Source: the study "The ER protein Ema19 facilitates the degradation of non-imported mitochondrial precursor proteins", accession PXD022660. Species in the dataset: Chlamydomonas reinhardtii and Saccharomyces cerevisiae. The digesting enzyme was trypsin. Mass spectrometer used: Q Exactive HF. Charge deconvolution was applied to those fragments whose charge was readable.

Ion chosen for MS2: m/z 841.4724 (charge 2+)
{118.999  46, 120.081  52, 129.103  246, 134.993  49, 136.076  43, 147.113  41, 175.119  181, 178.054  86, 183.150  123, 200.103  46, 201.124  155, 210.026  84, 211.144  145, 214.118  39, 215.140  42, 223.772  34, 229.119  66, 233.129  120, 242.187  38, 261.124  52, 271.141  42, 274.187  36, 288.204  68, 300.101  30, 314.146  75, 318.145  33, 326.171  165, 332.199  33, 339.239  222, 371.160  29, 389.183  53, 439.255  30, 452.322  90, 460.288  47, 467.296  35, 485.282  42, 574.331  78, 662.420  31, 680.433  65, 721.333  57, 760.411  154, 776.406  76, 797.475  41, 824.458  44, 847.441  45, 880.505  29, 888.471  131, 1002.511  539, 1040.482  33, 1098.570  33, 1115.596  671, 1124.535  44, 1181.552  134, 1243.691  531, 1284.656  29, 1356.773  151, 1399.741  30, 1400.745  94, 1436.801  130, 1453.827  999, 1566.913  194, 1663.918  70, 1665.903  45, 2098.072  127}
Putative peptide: DLPLKLNQWNSVVR
Estimated confidence: almost certain
Chemical formula: C76H124N22O21 | Calculated monoisotopic mass: 1680.9311 Da | Bond coverage: 12 of 13 | Organism: Saccharomyces cerevisiae | Observed mass: 1680.930 Da | Residues the ladder does not order: S11-V12
Peak labels:
1453.83 y(12)+
1115.60 y(9)+
1002.51 y(8)+
1243.69 y(10)+
339.24 internal PLK
1566.91 y(13)+
175.12 y(1)+
326.17 b(3)+
201.12 a(2)+
760.41 y(6)+
1356.77 y(11)+
211.14 internal LP
888.47 y(7)+
1436.80 y(12)-NH3+
183.15 internal LP-CO
452.32 internal LPLK
574.33 y(5)+
229.12 b(2)+
680.43 b(6)+
460.29 y(4)+
242.19 internal LK
274.19 y(2)+
1098.57 y(9)-NH3+
662.42 b(6)-H2O+
439.26 b(4)+